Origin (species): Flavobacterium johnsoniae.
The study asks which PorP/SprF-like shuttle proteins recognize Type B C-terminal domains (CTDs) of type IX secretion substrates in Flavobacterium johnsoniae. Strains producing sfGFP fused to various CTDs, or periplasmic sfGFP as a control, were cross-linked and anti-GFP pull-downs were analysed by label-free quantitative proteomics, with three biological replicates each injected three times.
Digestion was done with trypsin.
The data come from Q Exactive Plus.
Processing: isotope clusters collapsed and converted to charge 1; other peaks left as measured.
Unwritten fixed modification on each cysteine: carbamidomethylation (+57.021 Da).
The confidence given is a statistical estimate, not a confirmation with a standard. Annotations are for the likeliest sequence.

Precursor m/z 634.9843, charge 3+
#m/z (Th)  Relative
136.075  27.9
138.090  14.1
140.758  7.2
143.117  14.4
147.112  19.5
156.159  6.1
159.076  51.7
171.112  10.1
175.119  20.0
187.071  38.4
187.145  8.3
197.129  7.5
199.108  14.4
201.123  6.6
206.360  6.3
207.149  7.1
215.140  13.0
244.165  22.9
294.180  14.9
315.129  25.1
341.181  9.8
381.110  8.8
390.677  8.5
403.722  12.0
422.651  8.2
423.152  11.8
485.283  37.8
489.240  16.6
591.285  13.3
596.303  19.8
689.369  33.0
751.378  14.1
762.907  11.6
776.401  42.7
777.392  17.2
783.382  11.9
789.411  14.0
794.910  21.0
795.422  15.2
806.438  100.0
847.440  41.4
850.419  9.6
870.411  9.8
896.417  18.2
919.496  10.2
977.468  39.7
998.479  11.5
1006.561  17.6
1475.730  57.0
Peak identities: 147.112 y1 +K | 294.180 y2 +F | 596.303 y5 +STN | 806.438 y7 +PI | 403.722 y7^2 | 1006.561 y9 +SI | 1475.730 y13 | 794.910 y14^2 +I | 187.071 b2 +DA | 315.129 b3 +Q | 789.411 y7-NH3 | 762.907 y14-CH4SO^2 | 850.419 y15-NH3^2 | 870.411 b16-NH3^2 | 159.076 a2 | 143.117 IG-CO internal | 171.112 IG internal | 201.123 SI internal
Candidate: DAQIGM(+15.99)QHSIPISTNFK (confidence 98%)
Modified residues: oxidation on M6
Elemental formula: C82H131N23O27S
Mass error: +0.3 ppm
Matched intensity: 46%
Backbone bonds with an ion: 8 of 16
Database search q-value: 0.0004
Order not shown by the fragments: D1-A2, G5-H8, S9-I10, P11-I12, S13-N15